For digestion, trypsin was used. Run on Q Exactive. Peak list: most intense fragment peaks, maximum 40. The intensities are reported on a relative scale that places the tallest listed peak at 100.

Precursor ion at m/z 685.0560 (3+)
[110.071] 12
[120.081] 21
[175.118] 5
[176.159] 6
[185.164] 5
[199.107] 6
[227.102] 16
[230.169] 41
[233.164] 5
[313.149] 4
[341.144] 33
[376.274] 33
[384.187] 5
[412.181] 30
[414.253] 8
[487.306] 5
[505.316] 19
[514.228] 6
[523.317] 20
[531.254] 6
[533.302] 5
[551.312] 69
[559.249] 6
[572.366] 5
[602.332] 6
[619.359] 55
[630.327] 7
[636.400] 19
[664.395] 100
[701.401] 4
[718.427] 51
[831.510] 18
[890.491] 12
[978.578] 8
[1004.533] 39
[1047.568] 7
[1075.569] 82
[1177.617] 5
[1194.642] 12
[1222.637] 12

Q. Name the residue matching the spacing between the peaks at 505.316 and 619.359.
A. The separation is 114.043, consistent with asparagine (N) at residue mass 114.043.

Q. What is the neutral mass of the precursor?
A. Subtract 1.00728 from the m/z and multiply the result by 3: 2052.146 Da.

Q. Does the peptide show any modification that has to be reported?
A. Yes. Reportable: a TMT 6/10/11-plex tag on the N-terminus and a TMT 6/10/11-plex tag on K14.

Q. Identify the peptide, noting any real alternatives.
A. [TMT6plex]-PSHIPENAFIVNEK[TMT6plex]
Confidence: 0.99
Runners-up: none

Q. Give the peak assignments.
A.
376.274 → y1
505.316 → y2
619.359 → y3
718.427 → y4
831.510 → y5
978.578 → y6
414.253 → b2
551.312 → b3
664.395 → b4
890.491 → b6
1004.533 → b7
1075.569 → b8
1222.637 → b9
487.306 → y2-18
602.332 → y3-17
701.401 → y4-17
533.302 → b3-18
523.317 → a3
636.400 → a4
1047.568 → a8
1194.642 → a9
199.107 → internal PE-28
227.102 → internal PE
341.144 → internal PEN
412.181 → internal PENA
559.249 → internal PENAF
110.071 → immonium H
120.081 → immonium F
230.169 → whole tag

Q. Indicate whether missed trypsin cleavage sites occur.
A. No.

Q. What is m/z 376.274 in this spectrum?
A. mz=376.274; ion=y1; description=the last residue (K), charge 1+

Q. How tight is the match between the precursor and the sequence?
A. That is an error of +2.5 ppm, since the calculated m/z is 685.0543.